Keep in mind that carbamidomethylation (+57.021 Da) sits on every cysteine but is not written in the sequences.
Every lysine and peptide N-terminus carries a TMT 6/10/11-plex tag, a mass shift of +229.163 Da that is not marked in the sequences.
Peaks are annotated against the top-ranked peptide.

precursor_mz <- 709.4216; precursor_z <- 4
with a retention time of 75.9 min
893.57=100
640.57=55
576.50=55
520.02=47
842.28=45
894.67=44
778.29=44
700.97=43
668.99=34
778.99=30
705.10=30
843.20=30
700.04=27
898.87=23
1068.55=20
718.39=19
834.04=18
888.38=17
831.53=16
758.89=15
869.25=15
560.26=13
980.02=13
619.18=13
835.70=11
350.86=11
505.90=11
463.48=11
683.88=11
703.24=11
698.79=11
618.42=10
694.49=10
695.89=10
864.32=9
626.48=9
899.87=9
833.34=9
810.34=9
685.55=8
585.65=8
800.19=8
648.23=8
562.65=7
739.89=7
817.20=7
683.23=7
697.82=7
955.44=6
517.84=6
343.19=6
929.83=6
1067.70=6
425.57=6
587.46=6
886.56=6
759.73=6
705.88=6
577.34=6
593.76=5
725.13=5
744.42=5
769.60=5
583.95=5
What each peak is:
y3	560.26
y7^2+	517.84
y9^2+	619.18
y12^2+	778.29
y13^2+	842.28
y14^2+	898.87
y15^2+	955.44
y17^2+	1068.55
y18^3+	831.53
b1	343.19
b2^2+	350.86
b5^2+	520.02
b6^2+	576.50
b7^2+	640.57
b8^2+	668.99
b9^2+	718.39
b10^2+	800.19
b11^2+	835.70
b4^2+ or y2	463.48
p-H2O^4+	705.10
Best match: LKPQLLQGVYAMGFNRPSK
How sure: firm, 99%
Lower-ranked matches: none found
Mods: only the fixed ones
Intensity explained: 44%
Bond coverage: 12 of 18
Measured neutral mass: 2833.657 Da
Residues the ladder does not order: P3-Q4, G13-R16, P17-K19

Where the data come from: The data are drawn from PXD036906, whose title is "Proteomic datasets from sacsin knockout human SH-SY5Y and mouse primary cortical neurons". Derived from Mus musculus. Digestion of the proteins employed trypsin. Fragmentation: CID. Fragment m/z values are accurate only to about 0.5.